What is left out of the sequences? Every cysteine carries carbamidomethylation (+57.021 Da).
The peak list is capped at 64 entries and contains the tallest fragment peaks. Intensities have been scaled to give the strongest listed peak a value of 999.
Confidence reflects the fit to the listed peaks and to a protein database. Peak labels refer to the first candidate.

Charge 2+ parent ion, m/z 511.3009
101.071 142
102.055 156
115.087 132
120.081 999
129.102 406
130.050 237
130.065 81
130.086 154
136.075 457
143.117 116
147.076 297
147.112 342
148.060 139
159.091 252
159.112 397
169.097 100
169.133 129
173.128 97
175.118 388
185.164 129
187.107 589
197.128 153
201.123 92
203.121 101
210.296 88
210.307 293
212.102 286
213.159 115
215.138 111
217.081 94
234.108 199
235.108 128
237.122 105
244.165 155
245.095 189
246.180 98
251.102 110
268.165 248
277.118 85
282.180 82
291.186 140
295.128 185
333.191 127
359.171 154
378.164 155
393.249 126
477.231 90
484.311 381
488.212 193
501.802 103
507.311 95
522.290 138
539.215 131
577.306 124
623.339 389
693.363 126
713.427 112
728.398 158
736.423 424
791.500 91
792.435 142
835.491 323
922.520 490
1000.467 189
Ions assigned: 102.055 [Imm-E], 120.081 [Imm-F], 129.102 [y1-H2O], 130.086 [y1-NH3], 147.112 [y1], 159.112 [a2], 169.097 [b2-H2O], 187.107 [b2], 246.180 [y2], 268.165 [b3-H2O], 378.164 [int(TEF)], 393.249 [y3], 477.231 [int(TEFV)], 522.290 [y4], 623.339 [y5], 736.423 [y6], 835.491 [y7], 922.520 [y8]
Plausible peptides:
1. VSVLTEFVK, 0.99
Modifications: none | Calculated monoisotopic mass: 1020.5855 Da | Precursor error: +1.7 ppm | Intensity explained: 43% | Precursor neutral mass: 1020.587 Da | Order not fixed by the main ion series: none

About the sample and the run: Sample organism: Actinia fragacea. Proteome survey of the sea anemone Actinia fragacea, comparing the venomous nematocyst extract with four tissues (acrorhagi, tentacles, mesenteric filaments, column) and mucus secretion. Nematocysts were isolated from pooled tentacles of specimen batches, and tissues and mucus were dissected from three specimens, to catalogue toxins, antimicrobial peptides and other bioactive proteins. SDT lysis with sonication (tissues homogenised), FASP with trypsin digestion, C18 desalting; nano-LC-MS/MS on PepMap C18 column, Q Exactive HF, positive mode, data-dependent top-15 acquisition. Experimental condition: material: nematocysts; extract: SDT buffer protein extract, trypsin digest. For digestion, trypsin was used. Instrument used: Q Exactive HF.